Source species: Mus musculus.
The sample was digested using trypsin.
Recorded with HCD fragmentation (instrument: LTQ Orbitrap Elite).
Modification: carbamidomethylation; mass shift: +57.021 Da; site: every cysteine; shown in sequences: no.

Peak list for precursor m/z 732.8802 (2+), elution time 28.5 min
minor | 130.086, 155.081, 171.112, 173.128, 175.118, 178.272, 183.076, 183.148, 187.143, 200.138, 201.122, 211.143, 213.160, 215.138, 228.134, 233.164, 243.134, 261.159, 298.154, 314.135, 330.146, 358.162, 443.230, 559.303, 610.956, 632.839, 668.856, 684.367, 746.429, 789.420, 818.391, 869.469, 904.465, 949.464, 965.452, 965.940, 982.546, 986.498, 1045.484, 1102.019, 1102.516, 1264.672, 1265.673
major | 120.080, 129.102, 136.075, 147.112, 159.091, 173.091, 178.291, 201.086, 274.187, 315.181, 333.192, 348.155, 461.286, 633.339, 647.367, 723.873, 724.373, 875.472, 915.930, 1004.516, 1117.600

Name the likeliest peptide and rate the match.
EAFLEEVWKWK (near certain)

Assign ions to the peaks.
immonium F at 120.080, y1-H2O at 129.102, y1-NH3 at 130.086, y1 at 147.112, immonium W at 159.091, a2 at 173.091, b2-H2O at 183.076, b2 at 201.086, internal-LE-CO at 215.138, internal-FL-CO at 233.164, internal-LE at 243.134, internal-FL at 261.159, y2-H2O at 315.181, b3-H2O at 330.146, y2 at 333.192, b3 at 348.155, internal-EEV at 358.162, b4-H2O at 443.230, y3 at 461.286, y8++ at 559.303, y9++ at 632.839, y9++ M+1 at 633.339, y4 at 647.367, p-H2O++ at 723.873, p-H2O++ M+1 at 724.373, y5 at 746.429, b7 at 818.391, y6 at 875.472, y7-H2O at 986.498, y7 at 1004.516, y8 at 1117.600, y9 at 1264.672, y9 M+1 at 1265.673

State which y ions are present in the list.
y1, y2, y3, y4, y5, y6, y7, y8 and y9.